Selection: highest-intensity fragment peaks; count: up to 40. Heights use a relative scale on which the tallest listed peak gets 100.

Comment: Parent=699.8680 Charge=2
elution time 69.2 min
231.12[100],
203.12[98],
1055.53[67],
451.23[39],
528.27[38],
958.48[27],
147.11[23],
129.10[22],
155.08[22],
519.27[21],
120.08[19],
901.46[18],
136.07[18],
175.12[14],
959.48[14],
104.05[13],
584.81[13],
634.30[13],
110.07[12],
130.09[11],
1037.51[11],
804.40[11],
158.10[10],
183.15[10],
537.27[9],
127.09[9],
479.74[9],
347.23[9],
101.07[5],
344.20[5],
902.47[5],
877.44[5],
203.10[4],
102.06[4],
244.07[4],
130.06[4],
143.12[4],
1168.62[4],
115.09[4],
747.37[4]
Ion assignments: 147.11: y1; 958.48: y8; 479.74: y8^2+; 1055.53: y9; 528.27: y9^2+; 1168.62: y10; 584.81: y10^2+; 231.12: b2; 344.20: b3; 129.10: y1-18; 130.09: y1-17; 1037.51: y9-18; 519.27: y9-18^2+; 203.12: a2; 101.07: Q immonium; 104.05: M immonium; 110.07: H immonium
Likeliest peptide: VMLPM[Oxidation]TQIAHNK (90%)
Modifications: oxidation on M5; Theoretical neutral mass: 1397.7159 Da; Precursor mass error: +3.9 ppm; Matched intensity: 66%; Backbone bonds with an ion: 4 of 11; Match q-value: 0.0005

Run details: Enzyme: trypsin. Run on Q Exactive.